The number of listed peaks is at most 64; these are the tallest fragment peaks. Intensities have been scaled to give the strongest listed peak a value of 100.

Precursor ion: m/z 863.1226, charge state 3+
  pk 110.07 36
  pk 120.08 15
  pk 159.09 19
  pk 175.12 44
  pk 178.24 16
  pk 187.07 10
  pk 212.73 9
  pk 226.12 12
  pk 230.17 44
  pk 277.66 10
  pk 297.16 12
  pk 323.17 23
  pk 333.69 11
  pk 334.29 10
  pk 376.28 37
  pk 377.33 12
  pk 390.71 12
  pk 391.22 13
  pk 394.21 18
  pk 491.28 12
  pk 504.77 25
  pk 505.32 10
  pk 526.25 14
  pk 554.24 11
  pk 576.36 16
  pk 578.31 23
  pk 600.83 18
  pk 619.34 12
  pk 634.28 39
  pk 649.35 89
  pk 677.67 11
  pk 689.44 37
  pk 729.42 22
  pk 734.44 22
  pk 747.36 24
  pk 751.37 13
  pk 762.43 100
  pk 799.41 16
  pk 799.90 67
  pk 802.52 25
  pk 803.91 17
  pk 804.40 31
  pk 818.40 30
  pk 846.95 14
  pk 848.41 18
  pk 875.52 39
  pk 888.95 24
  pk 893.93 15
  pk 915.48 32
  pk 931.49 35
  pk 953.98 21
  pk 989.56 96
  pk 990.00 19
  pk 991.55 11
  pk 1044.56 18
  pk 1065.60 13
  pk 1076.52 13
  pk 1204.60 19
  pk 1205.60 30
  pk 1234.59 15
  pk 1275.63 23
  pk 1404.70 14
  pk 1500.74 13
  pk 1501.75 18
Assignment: [TMT6plex]-FQNNDIDTGWLDHLIAEK[TMT6plex]
Probability: 0.98
Elemental formula: C111[13C]8H181N27[15N]2O35
Theoretical neutral mass: 2586.3484 Da
Precursor mass error: -0.9 ppm
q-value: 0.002
Organism: Felis catus
Fragment matches: 376.28: y_1 | 505.32: y_2 | 576.36: y_3 | 689.44: y_4 | 802.52: y_5 | 619.34: b_3 | 848.41: b_5 | 1076.52: b_7 | 1234.59: b_9 | 110.07: imm H | 120.08: imm F | 159.09: imm W | 230.17: intact tag
Looks chimeric with: [TMT6plex]-NFSAIINPPQAC[Carbamidomethyl]ILAIGASEDR, 3+, precursor 862.79. Ions: 175.12: y_1 | 491.28: b_2 | 578.31: b_3 | 634.28: y_6 | 649.35: b_4 | 747.36: y_7 | 762.43: b_5 | 818.40: y_8 | 875.52: b_6 | 931.49: y_9 | 989.56: b_7 | 1044.56: y_10 | 1204.60: y_11 | 1275.63: y_12 | 1500.74: y_14

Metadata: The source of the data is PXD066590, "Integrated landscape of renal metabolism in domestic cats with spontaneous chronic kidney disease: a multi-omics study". The sample comes from Felis catus. Sample conditions: material: kidney medulla. The peptides result from digestion with trypsin. The mass spectrometer was Orbitrap Fusion Lumos.